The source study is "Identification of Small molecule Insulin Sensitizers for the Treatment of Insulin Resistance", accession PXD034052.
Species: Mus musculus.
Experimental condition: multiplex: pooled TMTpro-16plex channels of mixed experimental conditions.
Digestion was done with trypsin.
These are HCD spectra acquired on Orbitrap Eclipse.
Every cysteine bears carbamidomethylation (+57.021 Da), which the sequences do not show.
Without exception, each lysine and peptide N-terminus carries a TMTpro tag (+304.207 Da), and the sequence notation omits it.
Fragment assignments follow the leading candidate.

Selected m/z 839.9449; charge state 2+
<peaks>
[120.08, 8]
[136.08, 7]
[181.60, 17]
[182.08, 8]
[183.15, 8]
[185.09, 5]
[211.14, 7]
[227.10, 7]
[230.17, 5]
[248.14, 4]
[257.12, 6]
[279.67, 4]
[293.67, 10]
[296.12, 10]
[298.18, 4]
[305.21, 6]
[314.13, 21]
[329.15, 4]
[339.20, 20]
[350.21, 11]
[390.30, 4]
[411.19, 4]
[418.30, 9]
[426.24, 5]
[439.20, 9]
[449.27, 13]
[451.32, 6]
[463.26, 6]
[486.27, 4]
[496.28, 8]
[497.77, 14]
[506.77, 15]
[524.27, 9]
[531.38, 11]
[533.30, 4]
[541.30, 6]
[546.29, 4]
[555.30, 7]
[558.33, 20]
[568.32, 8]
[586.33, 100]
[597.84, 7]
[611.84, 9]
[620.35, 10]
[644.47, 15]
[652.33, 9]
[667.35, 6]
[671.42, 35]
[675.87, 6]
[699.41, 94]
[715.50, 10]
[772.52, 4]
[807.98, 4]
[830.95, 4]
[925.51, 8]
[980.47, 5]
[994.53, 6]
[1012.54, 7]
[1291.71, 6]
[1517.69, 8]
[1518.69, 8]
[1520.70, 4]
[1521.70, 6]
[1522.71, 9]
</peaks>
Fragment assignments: [(182.08, "y1+"), (329.15, "y2+"), (667.35, "y5+"), (980.47, "y8+"), (449.27, "b2+"), (586.33, "b3+"), (699.41, "b4+"), (925.51, "b6+"), (463.26, "b6++"), (1012.54, "b7+"), (506.77, "b7++"), (555.30, "b8++"), (611.84, "b9++"), (675.87, "b10++"), (439.20, "y3-H2O+"), (568.32, "b3-H2O+"), (994.53, "b7-H2O+"), (497.77, "b7-H2O++"), (546.29, "b8-H2O++"), (558.33, "a3+"), (671.42, "a4+"), (183.15, "int. IP-CO"), (185.09, "int. SP"), (211.14, "int. IP"), (227.10, "int. PE"), (296.12, "int. PES-H2O"), (298.18, "int. SPL"), (314.13, "int. PES"), (339.20, "int. PLQ"), (411.19, "int. PESP"), (426.24, "int. SPLQ"), (486.27, "int. PLQF"), (524.27, "int. PESPL"), (652.33, "int. PESPLQ"), (120.08, "imm F"), (136.08, "imm Y"), (305.21, "whole tag")]
Peptide: GSHIPESPLQFY (high, 99%)
Precursor error: +3.9 ppm
Protein: Filamin-B (Flnb, Q80X90)
Residues: 1804-1815
Residues the ladder does not order: G1-S2, P5-E6